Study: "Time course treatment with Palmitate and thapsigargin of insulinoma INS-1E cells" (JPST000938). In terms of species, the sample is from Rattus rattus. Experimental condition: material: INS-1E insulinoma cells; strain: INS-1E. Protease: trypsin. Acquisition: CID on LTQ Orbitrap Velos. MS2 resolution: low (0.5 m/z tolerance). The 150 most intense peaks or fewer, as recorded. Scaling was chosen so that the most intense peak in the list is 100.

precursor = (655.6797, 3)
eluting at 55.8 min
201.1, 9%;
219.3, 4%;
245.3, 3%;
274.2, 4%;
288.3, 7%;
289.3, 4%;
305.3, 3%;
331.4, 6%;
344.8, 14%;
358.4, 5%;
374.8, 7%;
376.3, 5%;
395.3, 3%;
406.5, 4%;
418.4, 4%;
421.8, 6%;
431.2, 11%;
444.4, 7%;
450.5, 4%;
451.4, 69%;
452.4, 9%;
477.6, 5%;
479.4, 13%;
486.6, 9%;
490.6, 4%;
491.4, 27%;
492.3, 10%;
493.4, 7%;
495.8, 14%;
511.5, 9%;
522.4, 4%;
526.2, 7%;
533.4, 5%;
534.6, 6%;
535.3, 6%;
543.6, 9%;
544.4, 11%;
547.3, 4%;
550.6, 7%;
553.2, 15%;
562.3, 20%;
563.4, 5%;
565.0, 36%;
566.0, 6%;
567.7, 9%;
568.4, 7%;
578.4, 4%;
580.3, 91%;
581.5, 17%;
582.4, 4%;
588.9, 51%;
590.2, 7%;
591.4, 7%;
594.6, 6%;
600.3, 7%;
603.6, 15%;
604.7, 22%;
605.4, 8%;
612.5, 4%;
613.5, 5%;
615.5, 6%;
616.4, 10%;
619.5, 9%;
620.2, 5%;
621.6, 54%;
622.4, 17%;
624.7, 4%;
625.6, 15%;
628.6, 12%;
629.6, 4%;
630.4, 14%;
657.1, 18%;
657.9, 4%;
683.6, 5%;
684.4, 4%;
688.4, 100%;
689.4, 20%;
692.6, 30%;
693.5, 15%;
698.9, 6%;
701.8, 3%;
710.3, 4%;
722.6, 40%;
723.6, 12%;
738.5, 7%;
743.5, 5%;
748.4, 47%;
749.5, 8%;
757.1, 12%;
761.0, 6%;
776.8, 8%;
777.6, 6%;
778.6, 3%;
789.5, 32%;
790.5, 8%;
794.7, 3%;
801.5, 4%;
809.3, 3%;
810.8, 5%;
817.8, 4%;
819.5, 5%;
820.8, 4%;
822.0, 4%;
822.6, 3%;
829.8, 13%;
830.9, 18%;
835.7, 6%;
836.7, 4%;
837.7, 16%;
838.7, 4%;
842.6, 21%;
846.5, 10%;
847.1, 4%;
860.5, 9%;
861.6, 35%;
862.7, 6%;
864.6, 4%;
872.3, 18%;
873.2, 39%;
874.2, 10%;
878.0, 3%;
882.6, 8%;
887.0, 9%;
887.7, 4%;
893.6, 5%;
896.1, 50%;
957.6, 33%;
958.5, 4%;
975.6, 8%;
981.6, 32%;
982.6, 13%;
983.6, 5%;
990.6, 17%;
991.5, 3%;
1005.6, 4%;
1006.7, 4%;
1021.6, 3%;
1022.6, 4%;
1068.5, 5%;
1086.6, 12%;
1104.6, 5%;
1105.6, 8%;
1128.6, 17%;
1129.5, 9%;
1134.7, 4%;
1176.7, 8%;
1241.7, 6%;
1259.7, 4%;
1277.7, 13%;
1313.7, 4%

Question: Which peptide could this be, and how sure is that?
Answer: [+304.2054]-TSSPALEDATPM[+15.9949]LGVR
Reliability: 99%

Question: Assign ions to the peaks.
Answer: 274.2 y2 +VR; 688.4 y6; 344.8 y6^2; 789.5 y7 +T; 860.5 y8 +A; 975.6 y9 +D; 1104.6 y10 +E; 580.3 b3 +[+304.2054]-TSS; 748.4 b5 +PA; 861.6 b6 +L; 990.6 b7 +E; 1105.6 b8 +D; 1176.7 b9 +A; 588.9 b9^2; 1277.7 b10 +T; 846.5 b14^2; 896.1 b15^2 +V; 479.4 y9-H2O^2; 562.3 b3-H2O; 630.4 b10-H2O^2; 887.0 b15-H2O^2; 431.2 y8^2 or b6^2; 553.2 y10^2 or b8^2; 563.4 b3-H2O iso1; 689.4 y6 iso1; 749.5 b5 iso1; 790.5 y7 iso1; 862.7 b6 iso1; 991.5 b7 iso1

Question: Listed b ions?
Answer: b3, b5, b6, b7, b8, b9, b10, b14 and b15.

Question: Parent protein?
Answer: Formin homology 2 domain containing 3 (Fhod3, F1LRX2, Rattus norvegicus), residues 1483 to 1498.